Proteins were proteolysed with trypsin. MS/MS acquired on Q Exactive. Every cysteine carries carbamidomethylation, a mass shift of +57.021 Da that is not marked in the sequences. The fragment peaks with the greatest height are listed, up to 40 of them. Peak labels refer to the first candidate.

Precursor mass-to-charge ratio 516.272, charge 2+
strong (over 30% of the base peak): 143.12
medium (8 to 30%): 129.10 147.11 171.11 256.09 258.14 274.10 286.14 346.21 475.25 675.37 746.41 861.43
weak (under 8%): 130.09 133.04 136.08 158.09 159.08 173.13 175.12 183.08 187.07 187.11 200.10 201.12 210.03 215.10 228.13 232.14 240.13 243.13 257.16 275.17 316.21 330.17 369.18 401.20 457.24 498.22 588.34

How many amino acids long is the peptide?
10 residues.

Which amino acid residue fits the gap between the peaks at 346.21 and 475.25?
The peaks are 129.04 apart, matching glutamate (E) with residue mass 129.04.

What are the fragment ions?
y1-H2O 129.10, y1-NH3 130.09, a2 143.12, y1 147.11, int. AS 159.08, b2 171.11, int. SI-CO 173.13, int. DA 187.07, int. VD-CO 187.11, int. AQ 200.10, int. SI 201.12, int. VD 215.10, int. IE 243.13, int. DAS-H2O 256.09, y2-H2O 257.16, a3 258.14, int. DAS 274.10, y2 275.17, b3 286.14, int. SIE 330.17, y3 346.21, int. ASIE 401.20, y4-H2O 457.24, y4 475.25, y5 588.34, y6 675.37, y7 746.41, y8 861.43

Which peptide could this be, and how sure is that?
AVDASIEAQK
Assignment confidence: 99%

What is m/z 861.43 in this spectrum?
That peak, m/z 861.43, is y8: the last 8 residues (DASIEAQK), charge 1+.

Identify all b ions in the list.
b2 and b3.